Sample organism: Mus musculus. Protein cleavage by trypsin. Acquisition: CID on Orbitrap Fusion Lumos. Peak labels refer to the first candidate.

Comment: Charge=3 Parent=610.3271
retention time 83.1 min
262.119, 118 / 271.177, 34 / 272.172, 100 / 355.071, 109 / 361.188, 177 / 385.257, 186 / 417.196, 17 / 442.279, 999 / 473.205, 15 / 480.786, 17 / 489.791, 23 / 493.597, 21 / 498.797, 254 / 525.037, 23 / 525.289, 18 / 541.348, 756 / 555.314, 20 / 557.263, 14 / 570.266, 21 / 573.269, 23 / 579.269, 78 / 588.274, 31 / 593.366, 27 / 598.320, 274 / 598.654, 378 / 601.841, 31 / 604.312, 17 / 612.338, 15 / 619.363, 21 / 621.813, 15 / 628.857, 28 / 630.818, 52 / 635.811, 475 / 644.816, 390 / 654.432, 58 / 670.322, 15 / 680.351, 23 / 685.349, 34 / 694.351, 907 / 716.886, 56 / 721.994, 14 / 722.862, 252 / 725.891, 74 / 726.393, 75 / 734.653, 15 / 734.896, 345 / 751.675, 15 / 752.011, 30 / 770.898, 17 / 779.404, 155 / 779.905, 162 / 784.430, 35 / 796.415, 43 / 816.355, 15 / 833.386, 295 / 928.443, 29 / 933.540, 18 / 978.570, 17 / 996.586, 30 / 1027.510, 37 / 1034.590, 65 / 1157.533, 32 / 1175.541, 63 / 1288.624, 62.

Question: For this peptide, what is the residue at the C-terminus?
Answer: R, that is, arginine.

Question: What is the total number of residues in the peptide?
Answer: 17 amino acid residues.

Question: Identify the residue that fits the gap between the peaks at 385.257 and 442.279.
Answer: Between the peaks lies a gap of 57.022, matching glycine (G), for which the residue mass is 57.021.

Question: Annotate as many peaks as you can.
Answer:
- 262.119: b2
- 271.177: y5++
- 272.172: y2
- 361.188: b3
- 385.257: y3
- 442.279: y4
- 473.205: int. PDPY
- 489.791: y10-H2O++
- 498.797: y10++
- 541.348: y5
- 555.314: int. PGSTLV
- 573.269: b5
- 628.857: y12++
- 654.432: y6
- 670.322: b6
- 725.891: y14-H2O++
- 726.393: y14-H2O++ isotope
- 734.896: y14++
- 784.430: y15++
- 816.355: b7-NH3
- 833.386: b7
- 978.570: y10-H2O
- 996.586: y10
- 1157.533: b11-H2O
- 1175.541: b11
- 1288.624: b12

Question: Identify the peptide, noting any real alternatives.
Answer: FNVPDPYPGSTLVGLPR, probability 99%